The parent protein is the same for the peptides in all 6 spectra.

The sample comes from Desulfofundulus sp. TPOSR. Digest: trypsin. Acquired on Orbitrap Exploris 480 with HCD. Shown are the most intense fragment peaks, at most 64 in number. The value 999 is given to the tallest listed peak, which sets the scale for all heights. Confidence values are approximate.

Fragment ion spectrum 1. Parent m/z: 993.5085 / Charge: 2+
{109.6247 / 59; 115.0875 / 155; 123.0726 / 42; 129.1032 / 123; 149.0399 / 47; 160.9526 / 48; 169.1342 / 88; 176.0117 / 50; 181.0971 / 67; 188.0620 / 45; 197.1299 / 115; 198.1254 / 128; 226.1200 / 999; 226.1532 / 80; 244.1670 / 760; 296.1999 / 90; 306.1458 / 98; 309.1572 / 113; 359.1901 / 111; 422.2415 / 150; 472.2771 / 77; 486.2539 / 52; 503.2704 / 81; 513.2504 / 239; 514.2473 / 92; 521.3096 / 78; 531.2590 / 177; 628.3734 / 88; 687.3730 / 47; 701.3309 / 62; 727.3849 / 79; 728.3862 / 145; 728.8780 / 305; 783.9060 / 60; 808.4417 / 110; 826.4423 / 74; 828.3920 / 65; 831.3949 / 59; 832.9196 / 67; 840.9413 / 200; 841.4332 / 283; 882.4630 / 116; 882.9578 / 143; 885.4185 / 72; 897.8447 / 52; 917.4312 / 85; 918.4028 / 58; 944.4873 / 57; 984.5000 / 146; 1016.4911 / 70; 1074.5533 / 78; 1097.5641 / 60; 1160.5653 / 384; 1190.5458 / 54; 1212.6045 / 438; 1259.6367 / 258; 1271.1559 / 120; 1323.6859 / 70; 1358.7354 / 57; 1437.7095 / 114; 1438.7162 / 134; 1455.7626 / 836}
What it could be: {"FGTPQPVVSEANMGVLDPK": "99%"}
Peaks accounted for: 244.17 y2, 359.19 y3, 472.28 y4, 628.37 y6, 944.49 y9, 1160.57 y11, 1259.64 y12, 1455.76 y14, 728.39 y14^2, 840.94 y16^2, 306.15 b3, 531.26 b5, 727.38 b7, 826.44 b8, 129.10 y1-H2O, 1438.72 y14-NH3, 783.91 y15-NH3^2, 882.46 y17-H2O^2, 882.96 y17-NH3^2, 513.25 b5-H2O, 808.44 b8-H2O, 984.50 prec-H2O^2, 169.13 int. PV-CO, 197.13 int. PV, 198.13 int. PQ-CO, 226.12 int. PQ, 296.20 int. PVV, 422.24 int. PQPV, 521.31 int. PQPVV

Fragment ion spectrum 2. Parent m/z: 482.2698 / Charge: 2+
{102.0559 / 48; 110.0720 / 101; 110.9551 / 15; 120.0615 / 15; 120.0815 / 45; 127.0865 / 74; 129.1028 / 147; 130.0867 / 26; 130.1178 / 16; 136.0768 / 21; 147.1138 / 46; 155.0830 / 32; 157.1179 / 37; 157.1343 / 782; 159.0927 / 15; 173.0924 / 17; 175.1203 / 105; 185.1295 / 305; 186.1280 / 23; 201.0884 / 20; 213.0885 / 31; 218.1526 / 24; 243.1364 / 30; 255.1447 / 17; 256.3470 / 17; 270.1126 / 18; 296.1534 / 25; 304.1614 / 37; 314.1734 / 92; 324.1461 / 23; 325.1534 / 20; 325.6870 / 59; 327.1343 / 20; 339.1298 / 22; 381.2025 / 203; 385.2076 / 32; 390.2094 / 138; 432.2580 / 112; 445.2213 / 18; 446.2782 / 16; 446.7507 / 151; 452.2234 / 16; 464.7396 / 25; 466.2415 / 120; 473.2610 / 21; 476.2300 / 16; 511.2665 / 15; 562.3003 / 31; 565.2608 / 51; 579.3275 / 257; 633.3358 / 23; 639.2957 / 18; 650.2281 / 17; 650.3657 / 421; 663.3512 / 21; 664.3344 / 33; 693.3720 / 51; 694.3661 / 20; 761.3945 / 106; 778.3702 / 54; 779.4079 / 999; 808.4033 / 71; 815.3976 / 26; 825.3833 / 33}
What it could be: {"AIEAFKER": "99%"}
Peaks accounted for: 175.12 y1, 304.16 y2, 432.26 y3, 579.33 y4, 650.37 y5, 325.69 y5^2, 779.41 y6, 390.21 y6^2, 446.75 y7^2, 185.13 b2, 314.17 b3, 385.21 b4, 562.30 y4-NH3, 633.34 y5-NH3, 761.39 y6-H2O, 381.20 y6-H2O^2, 157.13 a2, 473.26 prec-H2O^2, 173.09 int. EA-CO, 201.09 int. EA, 243.14 int. IE, 102.06 Imm-E, 120.08 Imm-F

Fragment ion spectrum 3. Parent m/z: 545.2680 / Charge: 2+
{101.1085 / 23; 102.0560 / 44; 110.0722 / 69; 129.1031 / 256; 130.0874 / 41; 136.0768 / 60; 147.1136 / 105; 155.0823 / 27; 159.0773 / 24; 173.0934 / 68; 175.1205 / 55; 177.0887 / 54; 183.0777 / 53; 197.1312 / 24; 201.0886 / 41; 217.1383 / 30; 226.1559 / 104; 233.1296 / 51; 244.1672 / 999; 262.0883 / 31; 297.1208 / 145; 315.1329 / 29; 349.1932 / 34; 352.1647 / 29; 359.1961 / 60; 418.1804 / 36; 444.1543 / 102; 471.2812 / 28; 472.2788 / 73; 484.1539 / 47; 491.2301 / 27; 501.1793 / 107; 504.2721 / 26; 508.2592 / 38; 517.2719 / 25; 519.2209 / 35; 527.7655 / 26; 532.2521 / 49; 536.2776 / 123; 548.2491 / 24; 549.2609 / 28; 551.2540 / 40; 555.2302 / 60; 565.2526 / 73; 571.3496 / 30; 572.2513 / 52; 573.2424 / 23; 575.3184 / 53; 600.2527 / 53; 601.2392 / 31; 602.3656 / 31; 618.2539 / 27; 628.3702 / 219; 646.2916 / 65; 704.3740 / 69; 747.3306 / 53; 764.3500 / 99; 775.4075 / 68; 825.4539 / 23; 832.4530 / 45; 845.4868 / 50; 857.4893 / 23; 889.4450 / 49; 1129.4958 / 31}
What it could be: {"EANM[Oxidation]GVLDPK": "99%"}
Peaks accounted for: 147.11 y1, 244.17 y2, 359.20 y3, 472.28 y4, 571.35 y5, 628.37 y6, 775.41 y7, 889.45 y8, 201.09 b2, 315.13 b3, 618.25 b6, 129.10 y1-H2O, 130.09 y1-NH3, 226.16 y2-H2O, 825.45 y8-CH4SO, 183.08 b2-H2O, 297.12 b3-H2O, 444.15 b4-H2O, 501.18 b5-H2O, 600.25 b6-H2O, 601.24 b6-NH3, 102.06 a1, 173.09 a2, 262.09 int. NM[Oxidation], 418.18 int. NM[Oxidation]GV, 101.11 Imm-K

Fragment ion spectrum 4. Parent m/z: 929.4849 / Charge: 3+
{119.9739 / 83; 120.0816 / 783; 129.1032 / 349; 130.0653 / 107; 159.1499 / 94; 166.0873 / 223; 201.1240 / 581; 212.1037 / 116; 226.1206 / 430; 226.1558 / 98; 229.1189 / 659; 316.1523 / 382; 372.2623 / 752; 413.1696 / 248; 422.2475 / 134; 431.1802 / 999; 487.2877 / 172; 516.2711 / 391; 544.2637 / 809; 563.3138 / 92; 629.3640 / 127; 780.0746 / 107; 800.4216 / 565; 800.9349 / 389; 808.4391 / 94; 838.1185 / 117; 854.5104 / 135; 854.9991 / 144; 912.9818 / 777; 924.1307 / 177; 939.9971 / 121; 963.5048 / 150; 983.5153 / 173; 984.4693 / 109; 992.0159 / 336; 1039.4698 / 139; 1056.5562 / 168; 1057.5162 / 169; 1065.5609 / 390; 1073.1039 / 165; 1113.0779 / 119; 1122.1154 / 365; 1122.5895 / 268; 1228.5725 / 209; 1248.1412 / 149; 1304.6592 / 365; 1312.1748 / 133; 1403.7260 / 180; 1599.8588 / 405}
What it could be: {"DLSDIIFGTPQPVVSEANM[Oxidation]GVLDPKK": "99%"}
Peaks accounted for: 372.26 y3, 487.29 y4, 1304.66 y12, 1403.73 y13, 1599.86 y15, 800.42 y15^2, 912.98 y17^2, 963.50 y18^2, 992.02 y19^2, 1065.56 y20^2, 229.12 b2, 316.15 b3, 431.18 b4, 544.26 b5, 129.10 y1-H2O, 983.52 y19-NH3^2, 1056.56 y20-H2O^2, 1113.08 y21-H2O^2, 413.17 b4-H2O, 1312.17 b25-NH3^2, 201.12 a2, 516.27 a5, 226.12 int. PQ, 226.16 int. PK, 120.08 Imm-F

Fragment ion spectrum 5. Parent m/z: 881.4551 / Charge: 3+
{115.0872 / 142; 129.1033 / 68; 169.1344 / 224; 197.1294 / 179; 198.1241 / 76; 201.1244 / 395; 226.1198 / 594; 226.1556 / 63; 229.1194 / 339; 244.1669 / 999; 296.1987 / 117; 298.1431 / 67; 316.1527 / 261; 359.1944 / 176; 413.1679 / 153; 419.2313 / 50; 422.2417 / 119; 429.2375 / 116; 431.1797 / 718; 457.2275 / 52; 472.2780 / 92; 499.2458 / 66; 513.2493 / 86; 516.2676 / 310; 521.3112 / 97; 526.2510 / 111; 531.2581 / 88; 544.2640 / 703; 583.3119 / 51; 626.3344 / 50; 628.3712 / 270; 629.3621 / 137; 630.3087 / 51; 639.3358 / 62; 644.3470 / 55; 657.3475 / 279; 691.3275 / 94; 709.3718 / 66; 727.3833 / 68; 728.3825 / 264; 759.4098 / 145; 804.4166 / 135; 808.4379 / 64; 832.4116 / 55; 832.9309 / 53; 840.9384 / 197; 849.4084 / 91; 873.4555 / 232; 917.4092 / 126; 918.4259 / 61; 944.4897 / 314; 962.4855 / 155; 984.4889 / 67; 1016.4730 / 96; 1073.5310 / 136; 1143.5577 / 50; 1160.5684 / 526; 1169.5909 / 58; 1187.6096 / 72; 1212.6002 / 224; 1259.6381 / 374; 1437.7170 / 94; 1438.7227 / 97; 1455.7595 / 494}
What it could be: {"DLSDIIFGTPQPVVSEANMGVLDPK": "99%"}
Peaks accounted for: 244.17 y2, 359.19 y3, 472.28 y4, 628.37 y6, 759.41 y7, 873.46 y8, 944.49 y9, 1073.53 y10, 1160.57 y11, 1259.64 y12, 1455.76 y14, 728.38 y14^2, 840.94 y16^2, 229.12 b2, 316.15 b3, 431.18 b4, 544.26 b5, 657.35 b6, 804.42 b7, 962.49 b9, 1187.61 b11, 129.10 y1-H2O, 226.16 y2-H2O, 1438.72 y14-NH3, 298.14 b3-H2O, 413.17 b4-H2O, 526.25 b5-H2O, 639.34 b6-H2O, 1169.59 b11-H2O, 201.12 a2, 516.27 a5, 169.13 int. PV-CO, 197.13 int. PV, 198.12 int. PQ-CO, 226.12 int. PQ, 296.20 int. PVV, 419.23 int. IFGT, 422.24 int. PQPV, 429.24 int. LSDI, 521.31 int. PQPVV, 583.31 int. PVVSEA

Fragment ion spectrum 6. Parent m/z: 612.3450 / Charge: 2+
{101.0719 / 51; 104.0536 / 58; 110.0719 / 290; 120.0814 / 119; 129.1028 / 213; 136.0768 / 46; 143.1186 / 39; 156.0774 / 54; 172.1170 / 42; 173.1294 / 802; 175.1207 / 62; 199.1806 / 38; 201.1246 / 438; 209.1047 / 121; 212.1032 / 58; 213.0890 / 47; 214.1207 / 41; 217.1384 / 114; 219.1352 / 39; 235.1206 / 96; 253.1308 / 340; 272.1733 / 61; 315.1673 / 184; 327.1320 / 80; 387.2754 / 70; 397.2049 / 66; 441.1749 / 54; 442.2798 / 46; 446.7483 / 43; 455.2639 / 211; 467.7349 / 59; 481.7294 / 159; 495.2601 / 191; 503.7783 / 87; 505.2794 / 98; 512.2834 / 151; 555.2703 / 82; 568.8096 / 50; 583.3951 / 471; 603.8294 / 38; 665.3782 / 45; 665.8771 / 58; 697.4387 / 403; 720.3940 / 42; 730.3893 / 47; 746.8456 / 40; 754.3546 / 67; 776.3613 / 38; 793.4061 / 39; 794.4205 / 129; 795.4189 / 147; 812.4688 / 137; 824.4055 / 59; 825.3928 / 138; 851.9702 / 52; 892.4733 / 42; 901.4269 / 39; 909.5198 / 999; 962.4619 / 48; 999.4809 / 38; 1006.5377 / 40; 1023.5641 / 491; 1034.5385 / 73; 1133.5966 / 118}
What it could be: {"TVNPDNPVRVL": "99%"}
Peaks accounted for: 387.28 y3, 583.40 y5, 697.44 y6, 812.47 y7, 909.52 y8, 455.26 y8^2, 1023.56 y9, 512.28 y9^2, 201.12 b2, 315.17 b3, 446.75 y8-NH3^2, 1006.54 y9-NH3, 173.13 a2, 603.83 prec-NH3^2, 212.10 int. NP, 213.09 int. PD, 214.12 int. VN, 327.13 int. NPD, 441.17 int. NPDN

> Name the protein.
Carbon monoxide dehydrogenase (SAMN02745219_00981, A0A1M6DNC7, Desulfofundulus thermosubterraneus).

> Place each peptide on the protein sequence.
DLSDIIFGTPQPVVSEANMGVLDPK (251-275), DLSDIIFGTPQPVVSEANMGVLDPKK (251-276), FGTPQPVVSEANMGVLDPK (257-275), EANMGVLDPK (266-275), AIEAFKER (405-412), TVNPDNPVRVL (441-451).

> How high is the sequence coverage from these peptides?
That is 45 of 673 residues, so 7%.